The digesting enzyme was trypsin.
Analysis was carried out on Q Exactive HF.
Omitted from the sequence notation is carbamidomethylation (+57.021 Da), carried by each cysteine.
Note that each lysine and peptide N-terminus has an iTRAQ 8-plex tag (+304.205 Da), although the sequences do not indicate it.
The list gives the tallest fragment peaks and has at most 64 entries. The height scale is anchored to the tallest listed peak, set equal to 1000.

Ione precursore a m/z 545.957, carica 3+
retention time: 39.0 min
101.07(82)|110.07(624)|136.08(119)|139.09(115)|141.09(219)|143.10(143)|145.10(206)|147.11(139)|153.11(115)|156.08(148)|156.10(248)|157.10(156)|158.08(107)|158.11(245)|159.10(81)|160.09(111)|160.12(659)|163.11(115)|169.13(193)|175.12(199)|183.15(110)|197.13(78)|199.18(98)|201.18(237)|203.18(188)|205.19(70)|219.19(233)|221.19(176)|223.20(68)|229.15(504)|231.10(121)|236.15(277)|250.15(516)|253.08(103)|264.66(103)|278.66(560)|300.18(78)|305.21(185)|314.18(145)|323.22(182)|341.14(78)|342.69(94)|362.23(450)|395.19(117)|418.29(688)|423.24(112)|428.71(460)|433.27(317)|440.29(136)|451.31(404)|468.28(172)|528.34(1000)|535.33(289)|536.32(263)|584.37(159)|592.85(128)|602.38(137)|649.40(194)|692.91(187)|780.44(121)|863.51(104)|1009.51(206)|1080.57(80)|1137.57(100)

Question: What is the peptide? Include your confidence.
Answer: GHGAGGDMILTFR
Certainty: high

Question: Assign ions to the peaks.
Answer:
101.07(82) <n/a>|110.07(624) <imm H>|136.08(119) <n/a>|139.09(115) <n/a>|141.09(219) <n/a>|143.10(143) <n/a>|145.10(206) <n/a>|147.11(139) <n/a>|153.11(115) <n/a>|156.08(148) <n/a>|156.10(248) <n/a>|157.10(156) <n/a>|158.08(107) <n/a>|158.11(245) <n/a>|159.10(81) <n/a>|160.09(111) <n/a>|160.12(659) <n/a>|163.11(115) <n/a>|169.13(193) <n/a>|175.12(199) <y1>|183.15(110) <n/a>|197.13(78) <n/a>|199.18(98) <n/a>|201.18(237) <n/a>|203.18(188) <n/a>|205.19(70) <n/a>|219.19(233) <n/a>|221.19(176) <n/a>|223.20(68) <n/a>|229.15(504) <n/a>|231.10(121) <n/a>|236.15(277) <n/a>|250.15(516) <b2^2+>|253.08(103) <n/a>|264.66(103) <n/a>|278.66(560) <b3^2+>|300.18(78) <n/a>|305.21(185) <n/a>|314.18(145) <b4^2+>|323.22(182) <n/a>|341.14(78) <n/a>|342.69(94) <b5^2+>|362.23(450) <b1>|395.19(117) <n/a>|418.29(688) <n/a>|423.24(112) <y3>|428.71(460) <b7^2+>|433.27(317) <n/a>|440.29(136) <n/a>|451.31(404) <n/a>|468.28(172) <n/a>|528.34(1000) <n/a>|535.33(289) <n/a>|536.32(263) <y4>|584.37(159) <n/a>|592.85(128) <n/a>|602.38(137) <n/a>|649.40(194) <y5>|692.91(187) <n/a>|780.44(121) <y6>|863.51(104) <n/a>|1009.51(206) <y9>|1080.57(80) <y10>|1137.57(100) <y11>

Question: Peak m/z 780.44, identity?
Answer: m/z 780.44 represents y6, namely the last 6 residues (MILTFR), charge 1+.

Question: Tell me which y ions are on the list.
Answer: y1, y3, y4, y5, y6, y9, y10 and y11.